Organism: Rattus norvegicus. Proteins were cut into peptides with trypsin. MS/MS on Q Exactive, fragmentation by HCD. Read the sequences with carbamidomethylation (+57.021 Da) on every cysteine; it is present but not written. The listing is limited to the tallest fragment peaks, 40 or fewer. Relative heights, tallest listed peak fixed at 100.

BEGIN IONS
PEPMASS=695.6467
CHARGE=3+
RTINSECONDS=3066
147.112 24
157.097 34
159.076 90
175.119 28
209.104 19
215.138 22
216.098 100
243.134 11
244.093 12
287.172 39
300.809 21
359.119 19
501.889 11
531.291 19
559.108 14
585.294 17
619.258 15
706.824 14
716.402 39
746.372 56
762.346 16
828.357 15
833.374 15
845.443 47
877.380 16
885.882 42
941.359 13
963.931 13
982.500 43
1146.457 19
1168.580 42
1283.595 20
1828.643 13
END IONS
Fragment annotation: {"y1 +R": 175.119, "y4 +ENI": 531.291, "y6 +GK": 716.402, "y7 +E": 845.443, "y8 +H": 982.500, "y9 +W": 1168.580, "y10 +N[Deamidated]": 1283.595, "y11^2 +E": 706.824, "y14^2 +DDQ": 885.882, "y16^2 +GV": 963.931, "b2 +SA": 159.076, "b3 +G": 216.098, "y12-NH3^2": 762.346, "y14-NH3^2": 877.380, "internal GV": 157.097, "internal DQ": 244.093, "internal DDQ": 359.119}
Candidate: SAGVDDQEN[Deamidated]WHEGKENIR (0.95)
PTMs: deamidation on N9 | Theoretical neutral mass: 2083.9195 Da | Error: -0.6 ppm | Cleavages seen: 11 of 17 | Protein's organism: Rattus norvegicus | Measured neutral mass: 2083.918 Da